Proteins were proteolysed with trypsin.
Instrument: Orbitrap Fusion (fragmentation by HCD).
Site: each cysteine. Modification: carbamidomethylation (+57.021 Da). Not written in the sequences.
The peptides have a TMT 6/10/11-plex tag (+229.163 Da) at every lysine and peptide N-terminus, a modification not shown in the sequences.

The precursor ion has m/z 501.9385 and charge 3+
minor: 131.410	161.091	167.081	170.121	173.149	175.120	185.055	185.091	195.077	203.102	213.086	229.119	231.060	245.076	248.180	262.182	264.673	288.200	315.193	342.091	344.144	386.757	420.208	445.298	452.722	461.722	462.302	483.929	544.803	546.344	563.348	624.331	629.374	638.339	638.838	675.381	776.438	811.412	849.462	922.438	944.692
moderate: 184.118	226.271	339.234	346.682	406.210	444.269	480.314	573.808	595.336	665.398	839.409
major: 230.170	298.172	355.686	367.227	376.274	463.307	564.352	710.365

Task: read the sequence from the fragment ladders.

Precursor record: m/z 501.9385 | charge 3+ | neutral mass 1502.794 Da.

The y series is read from the C-terminus and starts from water plus a proton (19.018):
y1 376.274: +357.256 = K(+229.16)
y2 463.307: +87.033 = S
y3 564.352: +101.045 = T
y4 665.398: +101.046 = T
Remaining mass between the last y ion and MH+: 838.40 = residues left unassigned

b series read N-terminus first; origin at a proton (1.007):
b1 367.227: +366.220 = H with the terminal +229.16
b2 480.314: +113.087 = L/I
b3 595.336: +115.022 = possibly D
b4 710.365: +115.029 = D
b5 839.409: +129.044 = E

These singly charged ions give only part of the sequence: HL[115.022 Da]DETTSK. Each L may be isoleucine.

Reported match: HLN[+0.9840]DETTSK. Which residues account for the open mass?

N[+0.9840] accounts for the 115.022 gap (calc. 115.027).
The peptide's calculated mass is 1502.798 Da.

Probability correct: 99%
Explained peaks: y1 (376.27) | y2 (463.31) | y3 (564.35) | y4 (665.40) | b1 (367.23) | b1++ (184.12) | b2 (480.31) | b3 (595.34) | b3++ (298.17) | b4 (710.37) | b4++ (355.69) | b5 (839.41) | b5++ (420.21) | y2-H2O (445.30) | y3-H2O (546.34) | y5-H2O (776.44) | b2-H2O (462.30) | b4-H2O++ (346.68) | b6-H2O (922.44) | b6-H2O++ (461.72) | a1 (339.23) | a5 (811.41) | internal TT-H2O (185.09) | internal TT (203.10) | internal LN[+0.9840] (229.12) | internal N[+0.9840]D (231.06) | internal DE (245.08) | internal LN[+0.9840]D (344.14) | cleaved tag (230.17)